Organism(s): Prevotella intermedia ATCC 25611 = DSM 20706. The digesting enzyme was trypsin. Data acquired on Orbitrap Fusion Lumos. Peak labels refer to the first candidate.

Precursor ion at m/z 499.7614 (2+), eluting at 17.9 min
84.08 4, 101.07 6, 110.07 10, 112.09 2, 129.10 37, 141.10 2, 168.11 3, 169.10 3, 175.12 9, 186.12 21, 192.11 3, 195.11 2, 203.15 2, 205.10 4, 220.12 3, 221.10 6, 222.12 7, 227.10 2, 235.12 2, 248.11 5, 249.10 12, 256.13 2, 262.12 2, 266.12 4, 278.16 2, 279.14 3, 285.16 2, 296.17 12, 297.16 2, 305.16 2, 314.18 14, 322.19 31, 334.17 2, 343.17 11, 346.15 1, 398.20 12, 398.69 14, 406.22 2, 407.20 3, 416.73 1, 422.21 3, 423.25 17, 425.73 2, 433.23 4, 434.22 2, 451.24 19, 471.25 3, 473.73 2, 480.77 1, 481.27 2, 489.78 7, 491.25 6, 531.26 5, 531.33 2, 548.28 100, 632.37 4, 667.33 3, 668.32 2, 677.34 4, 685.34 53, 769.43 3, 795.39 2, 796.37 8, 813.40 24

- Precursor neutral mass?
  Neutral mass = 2 × (m/z − 1.00728) = 997.508 Da.

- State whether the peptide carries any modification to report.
  No, none to report.

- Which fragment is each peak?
  175.12	y1 +R
322.19	y2 +F
548.28	y4 +PE
685.34	y5 +H
343.17	y5 2+
813.40	y6 +Q
407.20	y6 2+
471.25	y7 2+ +K
186.12	b2 +GK
314.18	b3 +Q
451.24	b4 +H
677.34	b6 +PE
305.16	y2-NH3
531.26	y4-NH3
667.33	y5-H2O
668.32	y5-NH3
334.17	y5-H2O 2+
795.39	y6-H2O
796.37	y6-NH3
398.20	y6-H2O 2+
398.69	y6-NH3 2+
168.11	b2-H2O
169.10	b2-NH3
296.17	b3-H2O
297.16	b3-NH3
433.23	b4-H2O
434.22	b4-NH3
423.25	a4
491.25	precursor-NH3 2+
227.10	int PE
235.12	int HP
266.12	int QH
84.08	immonium K-NH3
101.07	immonium Q
110.07	immonium H
112.09	immonium R-NH3

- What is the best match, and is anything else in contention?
  GKQHPEFR, confident

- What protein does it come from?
  Large ribosomal subunit protein bL19 (rplS, A0A0S3UJ76), residues 14 to 21.

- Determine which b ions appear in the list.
  b2, b3, b4 and b6.

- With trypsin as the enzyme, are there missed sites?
  Cleavage was missed after K2, for a total of 1.